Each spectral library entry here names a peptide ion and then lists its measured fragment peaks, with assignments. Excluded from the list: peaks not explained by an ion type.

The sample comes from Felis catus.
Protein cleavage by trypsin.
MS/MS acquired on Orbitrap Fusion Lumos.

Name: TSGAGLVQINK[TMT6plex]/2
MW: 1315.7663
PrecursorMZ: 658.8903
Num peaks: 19
171.08 6 b2-H2O+
228.10 15 b3-H2O+
230.17 42 tag ion
246.11 11 b3+
356.16 19 b5-H2O+
374.17 10 b5+
376.27 35 y1+
459.25 12 a6+
469.24 14 b6-H2O+
473.29 8 y2-NH3+
487.25 12 b6+
490.32 63 y2+
603.40 62 y3+
713.45 15 y4-H2O+
714.43 26 y4-NH3+
731.46 100 y4+
830.53 64 y5+
943.61 11 y6+
1000.63 22 y7+
Probability correct: 99%

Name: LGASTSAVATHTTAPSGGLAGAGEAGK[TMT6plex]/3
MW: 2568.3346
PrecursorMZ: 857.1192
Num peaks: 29
171.11 13 b2+
230.17 23 tag ion
239.11 11 TH internal
242.11 7 PSG internal
242.15 10 b3+
258.11 11 AGE internal
299.13 21 PSGG internal
311.17 8 b4-H2O+
376.27 19 y1+
412.22 12 b5-H2O+
433.30 67 y2+
504.33 88 y3+
633.37 29 y4+
650.85 14 y13++
690.40 100 y5+
761.43 31 y6+
784.38 9 b18++
800.44 6 y7-H2O+
818.45 79 y7+
889.49 51 y8+
978.50 7 b11-H2O+
1059.60 7 y10+
1097.56 9 b12+
1116.62 11 y11+
1180.59 9 b13-H2O+
1198.61 11 b13+
1251.63 16 b14-H2O+
1269.64 20 b14+
1300.70 24 y13+
Probability correct: 99%

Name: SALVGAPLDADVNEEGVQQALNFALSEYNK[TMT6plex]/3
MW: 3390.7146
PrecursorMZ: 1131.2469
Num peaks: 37
157.13 5 AL-CO internal
159.08 14 b2+
183.15 7 PL-CO internal
185.13 5 AL internal
211.14 6 PL internal
228.13 7 VQ internal
230.17 53 tag ion
234.12 5 NF-CO internal
244.09 7 NE internal
254.15 6 b3-H2O+
257.12 14 QQ internal
262.12 8 NF internal
272.16 38 b3+
326.17 25 PLD internal
328.16 9 QQA internal
333.15 10 NFA internal
371.23 7 b4+
375.20 6 LNF internal
376.27 40 y1+
397.21 12 APLD internal
410.24 13 b5-H2O+
428.25 6 b5+
471.29 9 a6+
481.27 11 b6-H2O+
490.32 51 y2+
499.29 11 b6+
512.23 41 PLDAD internal
611.30 16 PLDADV internal
653.38 65 y3+
764.41 6 y4-H2O+
782.42 33 y4+
869.45 100 y5+
982.54 61 y6+
1053.57 52 y7+
1200.64 24 y8+
1314.68 27 y9+
1427.77 10 y10+
Probability correct: 99%

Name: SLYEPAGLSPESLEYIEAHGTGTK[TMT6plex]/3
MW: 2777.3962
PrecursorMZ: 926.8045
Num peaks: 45
110.07 8 H immonium
136.08 94 Y immonium
141.10 14 PA-CO internal
169.10 21 PA internal
173.13 43 a2+
199.11 8 EP-CO internal
201.12 43 b2+
226.12 49 PAG internal
227.10 18 EP internal
230.17 15 tag ion
258.14 6 GLS internal
265.12 13 YE-CO internal
293.11 36 YE internal
296.12 11 SPE-H2O internal
314.13 18 SPE internal
339.20 15 PAGL internal
364.19 20 b3+
376.27 11 y1+
406.20 6 LYE internal
415.24 6 y6++
426.23 22 PAGLS internal
477.32 8 y2+
493.23 12 b4+
534.34 27 y3+
556.26 19 PESLE internal
635.39 22 y4+
653.35 11 y10++
674.40 10 y5-H2O+
692.41 100 y5+
719.32 13 PESLEY internal
817.93 13 y13++
829.47 67 y6+
900.51 50 y7+
921.97 9 y15-H2O++
930.98 54 y15++
965.49 7 y16-H2O++
974.49 25 y16++
1011.54 10 y8-H2O+
1029.55 57 y8+
1059.55 9 y18++
1134.59 7 y20-H2O++
1142.63 27 y9+
1143.60 23 y20++
1305.70 25 y10+
1434.74 13 y11+
Probability correct: 99%

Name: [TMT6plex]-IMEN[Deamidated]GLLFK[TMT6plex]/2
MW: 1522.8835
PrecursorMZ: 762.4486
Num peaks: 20
120.08 18 F immonium
230.17 90 tag ion
315.26 33 a1+
343.25 42 b1+
376.28 43 y1+
474.29 16 b2+
523.34 21 y2+
575.34 9 a3+
603.34 33 b3+
636.43 11 y3+
718.36 90 b4+
749.51 11 y4+
753.44 9 precursor-H2O++
775.38 10 b5+
806.53 100 y5+
888.47 11 b6+
921.56 24 y6+
1001.56 13 b7+
1148.63 9 b8+
1181.64 29 y8+
Probability correct: 99%

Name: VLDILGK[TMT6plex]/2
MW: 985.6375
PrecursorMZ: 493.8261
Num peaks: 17
185.16 36 a2+
199.18 3 IL-CO internal
201.12 17 LD-CO internal
213.16 24 b2+
227.17 3 IL internal
229.12 10 LD internal
230.17 32 tag ion
328.19 52 b3+
342.20 8 LDI internal
376.27 28 y1+
413.27 6 a4+
433.30 100 y2+
441.27 4 b4+
546.38 85 y3+
659.46 16 y4+
774.49 41 y5+
887.58 3 y6+
Probability correct: 99%